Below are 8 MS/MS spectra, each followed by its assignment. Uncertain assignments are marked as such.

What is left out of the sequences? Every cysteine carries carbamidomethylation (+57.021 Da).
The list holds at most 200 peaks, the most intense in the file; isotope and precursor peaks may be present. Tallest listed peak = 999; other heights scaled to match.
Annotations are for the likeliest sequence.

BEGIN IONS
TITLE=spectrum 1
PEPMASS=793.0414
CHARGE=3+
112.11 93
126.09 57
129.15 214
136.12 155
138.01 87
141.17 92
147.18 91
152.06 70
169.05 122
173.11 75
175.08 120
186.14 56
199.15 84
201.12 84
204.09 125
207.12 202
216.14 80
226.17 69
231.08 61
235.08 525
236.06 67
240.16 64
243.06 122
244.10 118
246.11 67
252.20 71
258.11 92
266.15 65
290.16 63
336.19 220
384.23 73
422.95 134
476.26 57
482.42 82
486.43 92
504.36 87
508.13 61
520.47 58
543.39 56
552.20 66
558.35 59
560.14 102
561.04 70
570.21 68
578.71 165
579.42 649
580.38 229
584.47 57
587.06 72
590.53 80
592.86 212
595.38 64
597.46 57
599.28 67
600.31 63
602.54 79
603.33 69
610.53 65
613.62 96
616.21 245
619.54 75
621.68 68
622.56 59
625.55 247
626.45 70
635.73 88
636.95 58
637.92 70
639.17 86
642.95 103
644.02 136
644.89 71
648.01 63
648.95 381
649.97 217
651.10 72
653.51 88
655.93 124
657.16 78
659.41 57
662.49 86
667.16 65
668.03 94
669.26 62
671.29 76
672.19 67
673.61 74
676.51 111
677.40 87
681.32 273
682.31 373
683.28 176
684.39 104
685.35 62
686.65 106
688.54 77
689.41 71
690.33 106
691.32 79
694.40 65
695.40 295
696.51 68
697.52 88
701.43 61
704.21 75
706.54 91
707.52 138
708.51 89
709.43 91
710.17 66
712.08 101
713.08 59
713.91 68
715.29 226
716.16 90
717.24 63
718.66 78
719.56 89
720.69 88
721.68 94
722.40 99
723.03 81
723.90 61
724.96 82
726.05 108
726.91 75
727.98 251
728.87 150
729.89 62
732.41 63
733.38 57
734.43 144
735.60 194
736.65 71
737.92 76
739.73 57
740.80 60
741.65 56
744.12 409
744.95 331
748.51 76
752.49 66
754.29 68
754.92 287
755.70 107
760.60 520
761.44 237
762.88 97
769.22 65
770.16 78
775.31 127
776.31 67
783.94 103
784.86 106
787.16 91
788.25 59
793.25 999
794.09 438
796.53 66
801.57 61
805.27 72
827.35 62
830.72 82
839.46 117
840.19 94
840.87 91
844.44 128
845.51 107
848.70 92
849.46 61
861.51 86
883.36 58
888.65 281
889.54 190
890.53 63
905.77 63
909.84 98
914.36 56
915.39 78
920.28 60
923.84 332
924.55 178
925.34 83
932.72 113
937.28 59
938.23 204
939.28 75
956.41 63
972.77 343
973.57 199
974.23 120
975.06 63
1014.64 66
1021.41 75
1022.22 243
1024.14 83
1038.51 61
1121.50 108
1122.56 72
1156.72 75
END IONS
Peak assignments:
175.08: y1
207.12: a2
235.08: b2
336.19: b3
482.42: y4
504.36: b5
579.42: y5
580.38: y5 M+1
625.55: y16^3
648.95: y18-H3PO4^3 or y17^3
662.49: y11^2
707.52: y6
715.29: y19^3
760.60: precursor-H3PO4^3
844.44: y7
1156.72: y10
First choice: YATPAPSAKS(ph)S(ph)PSKHQPPPIR (65%); YATPAPS(ph)AKSS(ph)PSKHQPPPIR (20%); YATPAPSAKSS(ph)PS(ph)KHQPPPIR (5%)
Localization is not certain.

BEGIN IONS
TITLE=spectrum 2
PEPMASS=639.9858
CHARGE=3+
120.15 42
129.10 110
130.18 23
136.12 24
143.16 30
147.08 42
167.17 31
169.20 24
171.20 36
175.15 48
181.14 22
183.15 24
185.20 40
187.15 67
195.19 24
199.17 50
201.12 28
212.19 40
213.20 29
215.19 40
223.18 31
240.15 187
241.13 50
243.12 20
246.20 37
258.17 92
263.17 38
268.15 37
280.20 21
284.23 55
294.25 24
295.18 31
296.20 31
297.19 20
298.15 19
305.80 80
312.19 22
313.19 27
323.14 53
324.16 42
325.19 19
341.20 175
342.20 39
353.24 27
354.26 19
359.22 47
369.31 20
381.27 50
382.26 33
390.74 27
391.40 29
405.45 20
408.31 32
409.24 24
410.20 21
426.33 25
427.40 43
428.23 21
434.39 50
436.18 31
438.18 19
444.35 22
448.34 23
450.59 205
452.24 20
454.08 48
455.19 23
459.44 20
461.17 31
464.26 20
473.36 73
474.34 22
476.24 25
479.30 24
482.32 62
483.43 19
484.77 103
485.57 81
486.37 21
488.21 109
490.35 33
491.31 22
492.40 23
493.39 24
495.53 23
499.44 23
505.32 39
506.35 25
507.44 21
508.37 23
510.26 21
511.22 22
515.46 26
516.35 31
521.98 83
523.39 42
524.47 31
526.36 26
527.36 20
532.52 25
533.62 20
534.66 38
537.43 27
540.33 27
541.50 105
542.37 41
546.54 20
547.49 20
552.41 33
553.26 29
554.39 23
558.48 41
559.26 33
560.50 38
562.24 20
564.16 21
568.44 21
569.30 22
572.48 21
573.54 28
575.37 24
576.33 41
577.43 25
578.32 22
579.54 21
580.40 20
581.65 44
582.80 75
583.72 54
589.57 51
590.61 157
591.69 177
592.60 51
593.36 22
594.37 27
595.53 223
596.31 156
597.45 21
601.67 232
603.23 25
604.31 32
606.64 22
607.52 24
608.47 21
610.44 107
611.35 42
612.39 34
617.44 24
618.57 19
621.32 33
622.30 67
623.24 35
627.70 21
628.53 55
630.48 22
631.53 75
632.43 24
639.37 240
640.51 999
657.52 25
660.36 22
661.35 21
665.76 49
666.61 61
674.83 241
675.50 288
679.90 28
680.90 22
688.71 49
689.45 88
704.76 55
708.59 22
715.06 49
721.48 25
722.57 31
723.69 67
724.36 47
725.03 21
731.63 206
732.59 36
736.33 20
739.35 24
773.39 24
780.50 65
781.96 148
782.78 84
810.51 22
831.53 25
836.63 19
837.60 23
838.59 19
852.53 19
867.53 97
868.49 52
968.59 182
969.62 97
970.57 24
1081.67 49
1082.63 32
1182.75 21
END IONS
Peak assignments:
175.15: y1
240.15: b2-H2O
246.20: y2
258.17: b2
341.20: b3-H2O or y3-H2O
434.39: y8^2
473.36: y4
474.34: y4 M+1
484.77: y9^2
526.36: b9^2
541.50: y10^2
591.69: y11^2
610.44: y5
611.35: y5 M+1
621.32: b5-H2O
622.30: b5-NH3
623.24: b5-NH3 M+1
674.83: y13-H3PO4^2 or b13-H3PO4^2
731.63: b14-H3PO4^2 or y14-H3PO4^2
736.33: b6
781.96: y15-H3PO4^2
852.53: b8-H3PO4
867.53: y8
868.49: y8 M+1
968.59: y9
969.62: y9 M+1
1081.67: y10
1082.63: y10 M+1
1182.75: y11
First choice: EQTLS(ph)PTITSGLHNIAR (60%); EQT(ph)LSPTITSGLHNIAR (25%); EQTLSPT(ph)ITSGLHNIAR (10%)
Localization is not certain.

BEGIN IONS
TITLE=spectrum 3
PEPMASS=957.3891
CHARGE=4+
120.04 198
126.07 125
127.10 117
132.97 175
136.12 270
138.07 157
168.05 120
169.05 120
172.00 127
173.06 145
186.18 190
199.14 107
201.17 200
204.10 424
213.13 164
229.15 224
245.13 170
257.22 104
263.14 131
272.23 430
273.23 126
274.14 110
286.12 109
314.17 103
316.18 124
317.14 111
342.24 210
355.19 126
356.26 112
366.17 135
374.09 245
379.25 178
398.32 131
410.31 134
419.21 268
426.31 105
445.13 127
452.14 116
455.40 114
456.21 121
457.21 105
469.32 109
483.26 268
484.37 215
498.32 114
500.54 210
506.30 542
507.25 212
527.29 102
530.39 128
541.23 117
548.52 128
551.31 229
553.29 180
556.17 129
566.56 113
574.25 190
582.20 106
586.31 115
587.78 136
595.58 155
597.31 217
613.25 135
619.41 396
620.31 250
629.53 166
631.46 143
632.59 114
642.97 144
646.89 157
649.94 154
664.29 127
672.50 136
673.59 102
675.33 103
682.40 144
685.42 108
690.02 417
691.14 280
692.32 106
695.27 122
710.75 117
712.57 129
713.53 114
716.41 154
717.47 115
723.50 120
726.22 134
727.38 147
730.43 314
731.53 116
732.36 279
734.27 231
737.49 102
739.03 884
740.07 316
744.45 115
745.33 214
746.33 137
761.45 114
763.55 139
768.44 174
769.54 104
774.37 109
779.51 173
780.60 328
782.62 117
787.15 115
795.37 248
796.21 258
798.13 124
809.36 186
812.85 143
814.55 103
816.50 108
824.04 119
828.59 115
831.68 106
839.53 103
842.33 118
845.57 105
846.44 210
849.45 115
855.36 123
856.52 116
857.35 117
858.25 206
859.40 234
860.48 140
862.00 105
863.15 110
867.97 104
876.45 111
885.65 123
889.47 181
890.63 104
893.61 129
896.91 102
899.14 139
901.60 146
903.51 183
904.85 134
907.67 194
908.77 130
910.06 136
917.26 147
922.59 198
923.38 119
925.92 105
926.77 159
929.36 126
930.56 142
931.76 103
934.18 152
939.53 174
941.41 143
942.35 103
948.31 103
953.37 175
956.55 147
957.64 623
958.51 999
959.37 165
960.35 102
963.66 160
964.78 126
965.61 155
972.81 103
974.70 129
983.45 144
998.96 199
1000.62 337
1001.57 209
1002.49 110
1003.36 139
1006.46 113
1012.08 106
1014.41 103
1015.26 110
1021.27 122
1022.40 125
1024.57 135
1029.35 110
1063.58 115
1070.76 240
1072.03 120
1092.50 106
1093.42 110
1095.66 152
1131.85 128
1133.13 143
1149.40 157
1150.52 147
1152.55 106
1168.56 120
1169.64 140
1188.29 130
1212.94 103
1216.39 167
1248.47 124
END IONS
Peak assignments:
120.04: imm F
136.12: imm Y
201.17: b2
272.23: y2
316.18: b3
419.21: y3
445.13: b4
506.30: y4
507.25: y4 M+1
574.25: b5
619.41: y5
690.02: y13-H3PO4^2
732.36: y6
734.27: b6
739.03: y13^2 or b14^2
780.60: y14-H3PO4^2
846.44: y7
903.51: y8
1000.62: y9
1001.57: y9 M+1
1149.40: b10
1248.47: b11
First choice: AEDEECENDGVGGNLLCSYGT(ph)PPDS(ph)PGNLLSFPR (65%); AEDEECENDGVGGNLLCS(ph)YGTPPDS(ph)PGNLLSFPR (20%)
Localization is not certain.

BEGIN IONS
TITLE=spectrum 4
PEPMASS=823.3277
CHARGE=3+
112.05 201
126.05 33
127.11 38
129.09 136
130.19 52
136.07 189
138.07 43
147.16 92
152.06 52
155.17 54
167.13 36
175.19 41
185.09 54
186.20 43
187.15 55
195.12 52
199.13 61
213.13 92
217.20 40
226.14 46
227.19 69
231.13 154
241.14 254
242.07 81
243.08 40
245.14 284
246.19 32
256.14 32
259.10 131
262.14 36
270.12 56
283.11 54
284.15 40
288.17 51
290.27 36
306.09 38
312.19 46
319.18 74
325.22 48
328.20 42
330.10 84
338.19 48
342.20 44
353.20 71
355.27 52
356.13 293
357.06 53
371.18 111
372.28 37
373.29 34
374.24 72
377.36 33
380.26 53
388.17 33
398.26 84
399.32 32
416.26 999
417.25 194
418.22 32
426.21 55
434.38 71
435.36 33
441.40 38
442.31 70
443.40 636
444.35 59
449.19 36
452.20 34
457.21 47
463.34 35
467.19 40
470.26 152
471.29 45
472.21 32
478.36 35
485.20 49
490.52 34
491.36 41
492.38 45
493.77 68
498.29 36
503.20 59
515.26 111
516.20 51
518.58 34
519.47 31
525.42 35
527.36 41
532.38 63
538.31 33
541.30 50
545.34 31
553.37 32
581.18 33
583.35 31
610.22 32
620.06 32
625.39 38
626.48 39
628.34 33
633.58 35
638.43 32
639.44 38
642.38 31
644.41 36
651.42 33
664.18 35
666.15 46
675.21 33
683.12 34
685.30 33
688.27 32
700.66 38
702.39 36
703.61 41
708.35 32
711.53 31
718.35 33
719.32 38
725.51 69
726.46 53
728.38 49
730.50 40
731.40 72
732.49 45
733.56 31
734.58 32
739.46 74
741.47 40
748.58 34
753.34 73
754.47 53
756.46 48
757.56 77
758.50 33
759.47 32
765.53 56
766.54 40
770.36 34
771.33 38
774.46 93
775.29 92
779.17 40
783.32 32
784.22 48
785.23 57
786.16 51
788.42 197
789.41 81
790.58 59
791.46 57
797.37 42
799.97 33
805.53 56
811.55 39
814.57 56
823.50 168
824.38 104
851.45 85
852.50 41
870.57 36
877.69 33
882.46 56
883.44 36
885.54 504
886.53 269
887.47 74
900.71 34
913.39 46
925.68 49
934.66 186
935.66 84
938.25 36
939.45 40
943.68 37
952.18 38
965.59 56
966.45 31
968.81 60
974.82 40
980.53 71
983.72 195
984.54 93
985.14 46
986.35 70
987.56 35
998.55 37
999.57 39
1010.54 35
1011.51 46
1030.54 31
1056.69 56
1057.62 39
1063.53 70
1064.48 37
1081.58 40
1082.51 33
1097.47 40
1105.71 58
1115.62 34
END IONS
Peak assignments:
129.09: y1-H2O
147.16: y1
231.13: a2
241.14: b2-H2O
245.14: y2-NH3
259.10: b2
262.14: y2
319.18: y3
356.13: b3-H2O
357.06: b3-H2O M+1
374.24: b3
398.26: y4-H2O
416.26: y4
417.25: y4 M+1
443.40: y9^2
503.20: b4
515.26: y5
516.20: y5 M+1
731.40: y7
788.42: y8
789.41: y8 M+1
885.54: y9
886.53: y9 M+1
934.66: y18-H3PO4^2 or y17^2
983.72: y18^2
First choice: EEDEPEERS(ph)GDETPGSEVPGDK (95%)

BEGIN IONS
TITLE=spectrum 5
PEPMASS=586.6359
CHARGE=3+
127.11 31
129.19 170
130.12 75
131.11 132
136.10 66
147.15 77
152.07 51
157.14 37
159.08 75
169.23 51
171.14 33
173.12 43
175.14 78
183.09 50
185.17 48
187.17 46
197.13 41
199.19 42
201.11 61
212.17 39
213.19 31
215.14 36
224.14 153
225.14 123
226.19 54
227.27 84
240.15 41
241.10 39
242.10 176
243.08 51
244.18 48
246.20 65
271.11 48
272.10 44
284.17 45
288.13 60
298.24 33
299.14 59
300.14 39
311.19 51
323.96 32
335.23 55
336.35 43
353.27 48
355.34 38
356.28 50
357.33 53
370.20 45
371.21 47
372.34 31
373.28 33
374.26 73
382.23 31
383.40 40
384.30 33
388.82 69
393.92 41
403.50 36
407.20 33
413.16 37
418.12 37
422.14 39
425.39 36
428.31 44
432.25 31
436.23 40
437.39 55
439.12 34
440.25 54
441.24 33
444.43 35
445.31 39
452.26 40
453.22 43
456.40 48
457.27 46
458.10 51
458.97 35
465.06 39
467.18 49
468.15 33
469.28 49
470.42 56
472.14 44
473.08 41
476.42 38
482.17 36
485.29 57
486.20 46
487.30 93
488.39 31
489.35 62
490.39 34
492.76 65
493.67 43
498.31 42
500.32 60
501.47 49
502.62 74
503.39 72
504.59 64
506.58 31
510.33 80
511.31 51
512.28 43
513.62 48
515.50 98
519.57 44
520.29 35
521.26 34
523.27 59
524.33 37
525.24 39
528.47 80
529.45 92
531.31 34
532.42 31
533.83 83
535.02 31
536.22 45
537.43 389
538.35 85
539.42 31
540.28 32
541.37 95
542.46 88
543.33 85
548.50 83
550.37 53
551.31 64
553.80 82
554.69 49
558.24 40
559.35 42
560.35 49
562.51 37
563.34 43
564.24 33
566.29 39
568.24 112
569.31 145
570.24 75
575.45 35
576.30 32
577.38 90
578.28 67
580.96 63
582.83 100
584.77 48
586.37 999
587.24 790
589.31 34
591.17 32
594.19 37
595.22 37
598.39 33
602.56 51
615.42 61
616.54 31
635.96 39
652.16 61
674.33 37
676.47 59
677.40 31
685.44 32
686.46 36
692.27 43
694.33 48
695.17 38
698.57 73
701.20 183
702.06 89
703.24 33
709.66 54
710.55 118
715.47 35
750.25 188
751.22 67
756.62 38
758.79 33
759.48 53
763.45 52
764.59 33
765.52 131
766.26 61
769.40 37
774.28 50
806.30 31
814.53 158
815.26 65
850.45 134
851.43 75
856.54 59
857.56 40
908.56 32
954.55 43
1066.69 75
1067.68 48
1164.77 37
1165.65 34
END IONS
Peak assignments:
129.19: y1-H2O
147.15: y1
224.14: b2-H2O
242.10: b2
246.20: y2
370.20: b3
374.26: y3
487.30: y4
488.39: y4 M+1
615.42: y5
616.54: y5 M+1
806.30: b14^2
954.55: y8
First choice: LQQSHPLS(ph)ATQIQVK (85%); LQQSHPLSAT(ph)QIQVK (15%)
Localization is not certain.

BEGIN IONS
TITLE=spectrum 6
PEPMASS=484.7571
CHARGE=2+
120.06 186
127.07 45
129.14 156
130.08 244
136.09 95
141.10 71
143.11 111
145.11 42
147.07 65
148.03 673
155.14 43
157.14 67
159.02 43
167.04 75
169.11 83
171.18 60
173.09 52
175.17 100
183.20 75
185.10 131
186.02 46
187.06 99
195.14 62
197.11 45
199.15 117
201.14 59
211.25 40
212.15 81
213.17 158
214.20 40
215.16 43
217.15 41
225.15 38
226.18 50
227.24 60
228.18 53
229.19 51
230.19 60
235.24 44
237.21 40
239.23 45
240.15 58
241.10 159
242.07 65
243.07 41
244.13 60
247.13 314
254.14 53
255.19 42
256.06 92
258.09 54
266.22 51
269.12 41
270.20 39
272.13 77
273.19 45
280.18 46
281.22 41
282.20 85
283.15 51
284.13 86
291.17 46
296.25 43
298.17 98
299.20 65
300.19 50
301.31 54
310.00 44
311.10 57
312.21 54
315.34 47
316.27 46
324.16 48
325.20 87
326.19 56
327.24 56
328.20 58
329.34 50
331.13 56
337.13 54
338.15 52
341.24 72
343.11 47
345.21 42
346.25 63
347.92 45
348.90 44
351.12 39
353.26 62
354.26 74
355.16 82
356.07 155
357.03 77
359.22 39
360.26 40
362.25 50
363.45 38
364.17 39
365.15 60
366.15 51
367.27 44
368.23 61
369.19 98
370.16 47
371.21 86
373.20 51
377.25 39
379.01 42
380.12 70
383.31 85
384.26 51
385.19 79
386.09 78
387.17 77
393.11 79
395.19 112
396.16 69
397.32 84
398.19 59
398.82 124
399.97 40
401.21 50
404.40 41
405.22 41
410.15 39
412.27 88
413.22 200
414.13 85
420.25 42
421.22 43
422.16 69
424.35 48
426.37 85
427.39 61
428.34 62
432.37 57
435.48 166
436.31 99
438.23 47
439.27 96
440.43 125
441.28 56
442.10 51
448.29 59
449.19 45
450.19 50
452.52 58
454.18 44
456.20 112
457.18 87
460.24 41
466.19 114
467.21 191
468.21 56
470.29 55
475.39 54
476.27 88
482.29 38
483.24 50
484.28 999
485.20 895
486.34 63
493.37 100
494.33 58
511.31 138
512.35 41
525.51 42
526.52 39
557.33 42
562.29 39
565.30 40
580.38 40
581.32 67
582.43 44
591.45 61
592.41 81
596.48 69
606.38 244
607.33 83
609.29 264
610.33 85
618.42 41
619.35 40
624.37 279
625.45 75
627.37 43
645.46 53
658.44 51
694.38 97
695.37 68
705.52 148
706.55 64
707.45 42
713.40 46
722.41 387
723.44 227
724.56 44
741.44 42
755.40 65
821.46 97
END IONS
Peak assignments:
175.17: y1
247.13: b2
331.13: y2
360.26: b3
428.34: y3
511.31: y4-H3PO4
512.35: y4-H3PO4 M+1
609.29: y4
610.33: y4 M+1
624.37: y5-H3PO4
625.45: y5-H3PO4 M+1
722.41: y5
821.46: y6
First choice: FVIT(ph)PRR (55%); FVIRT(ph)PR (15%)
The fragments do not clearly separate these candidates.

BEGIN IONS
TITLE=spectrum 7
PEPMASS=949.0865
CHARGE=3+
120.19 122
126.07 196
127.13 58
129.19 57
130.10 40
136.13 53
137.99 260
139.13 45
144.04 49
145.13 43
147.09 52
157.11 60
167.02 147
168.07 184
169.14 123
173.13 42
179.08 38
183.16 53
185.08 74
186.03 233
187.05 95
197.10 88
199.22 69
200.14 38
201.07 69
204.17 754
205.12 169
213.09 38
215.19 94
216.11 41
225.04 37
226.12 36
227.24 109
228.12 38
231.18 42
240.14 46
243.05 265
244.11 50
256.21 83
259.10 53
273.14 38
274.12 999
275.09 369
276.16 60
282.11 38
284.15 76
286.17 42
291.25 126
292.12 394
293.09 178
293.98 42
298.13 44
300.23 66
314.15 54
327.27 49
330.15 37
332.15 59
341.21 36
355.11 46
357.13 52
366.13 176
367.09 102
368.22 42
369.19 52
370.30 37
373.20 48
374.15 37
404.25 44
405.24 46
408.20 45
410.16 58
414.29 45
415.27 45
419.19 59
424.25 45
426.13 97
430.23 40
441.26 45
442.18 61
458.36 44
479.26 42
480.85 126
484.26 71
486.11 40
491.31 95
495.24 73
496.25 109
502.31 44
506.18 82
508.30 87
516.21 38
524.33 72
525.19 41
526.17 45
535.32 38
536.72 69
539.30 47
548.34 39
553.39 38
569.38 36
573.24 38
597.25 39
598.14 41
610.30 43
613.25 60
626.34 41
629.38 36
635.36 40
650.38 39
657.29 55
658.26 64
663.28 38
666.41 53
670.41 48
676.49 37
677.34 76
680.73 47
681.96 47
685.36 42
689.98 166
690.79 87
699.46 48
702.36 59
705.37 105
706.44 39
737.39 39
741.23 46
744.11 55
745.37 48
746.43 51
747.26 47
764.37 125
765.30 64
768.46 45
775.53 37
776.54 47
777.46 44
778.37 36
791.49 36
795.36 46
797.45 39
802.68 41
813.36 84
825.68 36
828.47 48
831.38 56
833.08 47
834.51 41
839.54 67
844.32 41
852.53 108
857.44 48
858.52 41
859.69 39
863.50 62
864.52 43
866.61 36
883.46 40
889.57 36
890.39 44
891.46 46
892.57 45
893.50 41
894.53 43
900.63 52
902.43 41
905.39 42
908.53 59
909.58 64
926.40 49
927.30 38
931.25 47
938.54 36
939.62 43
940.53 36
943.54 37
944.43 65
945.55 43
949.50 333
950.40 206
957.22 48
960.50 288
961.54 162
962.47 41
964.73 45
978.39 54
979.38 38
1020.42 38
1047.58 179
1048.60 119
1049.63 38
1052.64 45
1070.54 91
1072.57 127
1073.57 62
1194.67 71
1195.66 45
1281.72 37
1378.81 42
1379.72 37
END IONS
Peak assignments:
120.19: imm F
147.09: y1
204.17: y2
215.19: a2
243.05: b2
274.12: y3-NH3
291.25: y3
300.23: b3
404.25: y4
415.27: b4
480.85: y9^2
491.31: y5
677.34: y6
689.98: y13^2
764.37: y7
765.30: y7 M+1
813.36: b8-H2O
831.38: b8
863.50: y8
864.52: y8 M+1
944.43: b9
945.55: b9 M+1
960.50: y9
961.54: y9 M+1
1047.58: y10
1048.60: y10 M+1
1070.54: b11-H3PO4
1194.67: y11
1195.66: y11 M+1
1281.72: y12
1378.81: y13
1379.72: y13 M+1
First choice: LEGDAEESLGS(ph)PSDPSFSPVSWSISGK (85%); LEGDAEESLGSPS(ph)DPSFSPVSWSISGK (5%)
Localization is not certain.

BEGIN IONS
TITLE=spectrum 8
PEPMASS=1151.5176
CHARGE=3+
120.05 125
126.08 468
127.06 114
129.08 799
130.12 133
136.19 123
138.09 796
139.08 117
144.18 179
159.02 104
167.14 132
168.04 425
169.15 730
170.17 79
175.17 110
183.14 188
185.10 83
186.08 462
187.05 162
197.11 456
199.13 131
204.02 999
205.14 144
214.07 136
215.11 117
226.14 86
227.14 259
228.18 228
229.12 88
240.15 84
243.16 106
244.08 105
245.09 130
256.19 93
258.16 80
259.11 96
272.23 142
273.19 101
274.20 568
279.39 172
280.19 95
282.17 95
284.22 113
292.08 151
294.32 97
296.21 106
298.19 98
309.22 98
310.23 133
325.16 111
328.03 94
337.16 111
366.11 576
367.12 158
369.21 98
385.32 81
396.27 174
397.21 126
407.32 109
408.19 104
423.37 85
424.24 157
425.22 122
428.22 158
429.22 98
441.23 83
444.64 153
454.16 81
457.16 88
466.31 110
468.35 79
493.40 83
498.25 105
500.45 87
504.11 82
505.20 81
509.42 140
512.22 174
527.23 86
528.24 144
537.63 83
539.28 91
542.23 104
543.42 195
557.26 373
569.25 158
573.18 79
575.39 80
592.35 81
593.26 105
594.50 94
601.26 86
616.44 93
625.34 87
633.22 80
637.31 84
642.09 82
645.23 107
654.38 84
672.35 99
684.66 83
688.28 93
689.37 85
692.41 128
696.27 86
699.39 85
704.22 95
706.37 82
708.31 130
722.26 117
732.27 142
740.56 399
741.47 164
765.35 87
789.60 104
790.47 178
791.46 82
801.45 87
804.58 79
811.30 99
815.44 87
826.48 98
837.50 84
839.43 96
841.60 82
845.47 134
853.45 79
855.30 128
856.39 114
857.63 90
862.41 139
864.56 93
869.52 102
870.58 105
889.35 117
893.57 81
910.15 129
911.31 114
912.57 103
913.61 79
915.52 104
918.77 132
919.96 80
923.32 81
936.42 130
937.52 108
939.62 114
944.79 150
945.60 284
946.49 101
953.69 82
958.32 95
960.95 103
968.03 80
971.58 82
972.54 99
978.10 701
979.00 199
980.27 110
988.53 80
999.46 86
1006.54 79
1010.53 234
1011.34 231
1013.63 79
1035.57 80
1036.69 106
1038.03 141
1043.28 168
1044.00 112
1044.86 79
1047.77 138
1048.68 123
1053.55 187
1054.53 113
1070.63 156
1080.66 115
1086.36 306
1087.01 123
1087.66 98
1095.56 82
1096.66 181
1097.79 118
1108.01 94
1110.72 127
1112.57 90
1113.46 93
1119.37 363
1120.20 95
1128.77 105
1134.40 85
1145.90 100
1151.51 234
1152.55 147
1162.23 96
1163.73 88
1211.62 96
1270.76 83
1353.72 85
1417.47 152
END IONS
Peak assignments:
159.02: imm W
175.17: y1
272.23: y2
325.16: b3
424.24: b4
428.22: y3
468.35: b9^2
557.26: y4
633.22: b6-NH3
672.35: y5
740.56: y17^3
801.45: y6
968.03: y16-H3PO4^2
978.10: y24^3 or y25-H3PO4^3
1086.36: b20-H3PO4^2 or y9-H3PO4
1163.73: b11
First choice: KVPVPEGLDLDAWINEPLS(ph)DS(ph)ESEDERPR (70%); KVPVPEGLDLDAWINEPLS(ph)DSES(ph)EDERPR (25%)
Localization is not certain.

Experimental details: The sample under study is from Homo sapiens. The study tests whether targeted parallel reaction monitoring (PRM) can determine phosphorylation ratios of selected phosphosites (AHNAK, CAMK2D, EIF4B, EGFR) in formalin-fixed paraffin-embedded (FFPE) tissue as well as in fresh frozen (FF) tissue. Normal brain and glioblastoma tissues were processed in parallel as FF and FFPE, with stable isotope labelled peptide spikes and repeated processing and injections to assess reproducibility. Instrument = Orbitrap Fusion Lumos. Fragment tolerance: 0.5 m/z.